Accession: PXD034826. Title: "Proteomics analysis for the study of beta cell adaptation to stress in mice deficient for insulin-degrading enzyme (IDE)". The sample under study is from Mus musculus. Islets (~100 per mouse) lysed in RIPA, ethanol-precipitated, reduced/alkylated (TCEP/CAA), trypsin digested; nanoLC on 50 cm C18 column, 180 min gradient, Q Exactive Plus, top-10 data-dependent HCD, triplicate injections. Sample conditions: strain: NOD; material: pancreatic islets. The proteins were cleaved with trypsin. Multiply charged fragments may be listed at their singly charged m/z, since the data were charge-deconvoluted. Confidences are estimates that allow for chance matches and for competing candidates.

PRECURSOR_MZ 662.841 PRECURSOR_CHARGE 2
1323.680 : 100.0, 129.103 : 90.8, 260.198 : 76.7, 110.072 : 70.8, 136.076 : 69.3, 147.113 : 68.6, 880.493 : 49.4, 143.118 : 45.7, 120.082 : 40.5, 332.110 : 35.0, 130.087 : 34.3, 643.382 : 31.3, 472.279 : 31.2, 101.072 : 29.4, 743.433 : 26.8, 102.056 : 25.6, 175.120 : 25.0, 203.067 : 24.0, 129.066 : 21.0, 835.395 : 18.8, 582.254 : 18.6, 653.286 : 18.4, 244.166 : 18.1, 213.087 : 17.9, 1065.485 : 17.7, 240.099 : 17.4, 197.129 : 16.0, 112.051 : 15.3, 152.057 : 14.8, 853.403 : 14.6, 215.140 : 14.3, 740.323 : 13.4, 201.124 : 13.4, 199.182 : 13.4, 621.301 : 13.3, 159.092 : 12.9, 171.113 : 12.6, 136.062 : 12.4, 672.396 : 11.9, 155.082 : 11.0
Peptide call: SDEIHASLPDLK [near certain]
Mods: none
Calculated monoisotopic mass: 1323.6670 Da
Intensity explained: 56%
Bonds covered: 9 of 11
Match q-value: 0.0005
From protein: MICOS complex subunit Mic27 (Apool, Q78IK4)
Protein's organism: Mus musculus
Precursor neutral mass: 1323.667 Da
Order not shown by the fragments: S1-D2, P9-D10
Annotated peaks: y1 = 147.113 | y2 = 260.198 | y4 = 472.279 | y6 = 672.396 | y7 = 743.433 | y8 = 880.493 | b2 = 203.067 | b3 = 332.110 | b5 = 582.254 | b6 = 653.286 | b7 = 740.323 | b8 = 853.403 | b10 = 1065.485 | y1-H2O = 129.103 | y1-NH3 = 130.087 | b8-H2O = 835.395 | int(SL) = 201.124 | int(PD) = 213.087 | immonium E = 102.056 | immonium H = 110.072